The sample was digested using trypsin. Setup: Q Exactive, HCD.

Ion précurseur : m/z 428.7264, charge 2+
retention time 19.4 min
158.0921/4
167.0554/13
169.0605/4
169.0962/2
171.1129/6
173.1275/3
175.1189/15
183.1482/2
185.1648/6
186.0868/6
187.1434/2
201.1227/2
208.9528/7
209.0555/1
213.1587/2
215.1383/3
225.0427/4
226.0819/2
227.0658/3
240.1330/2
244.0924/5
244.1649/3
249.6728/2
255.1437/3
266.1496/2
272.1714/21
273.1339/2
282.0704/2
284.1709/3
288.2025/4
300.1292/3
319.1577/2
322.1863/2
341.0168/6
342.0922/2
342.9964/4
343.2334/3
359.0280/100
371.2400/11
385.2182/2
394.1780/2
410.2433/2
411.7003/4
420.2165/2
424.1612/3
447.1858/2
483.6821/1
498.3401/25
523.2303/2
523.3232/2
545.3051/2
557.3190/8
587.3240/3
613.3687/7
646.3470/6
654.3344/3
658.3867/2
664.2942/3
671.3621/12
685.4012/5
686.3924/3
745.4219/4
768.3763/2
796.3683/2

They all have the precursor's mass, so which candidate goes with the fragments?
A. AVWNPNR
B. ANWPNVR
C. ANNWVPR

Option C: ANNWVPR. Matches (b and y ions) = 2 for A, 3 for B and 7 for C.

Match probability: 99%
Annotated peaks:
- a2+, 158.0921
- b2-NH3+, 169.0605
- y1+, 175.1189
- b2+, 186.0868
- y2-NH3+, 255.1437
- y2+, 272.1714
- b3+, 300.1292
- y3+, 371.2400
- y4+, 557.3190
- y5-NH3+, 654.3344
- y5+, 671.3621
- y6-NH3+, 768.3763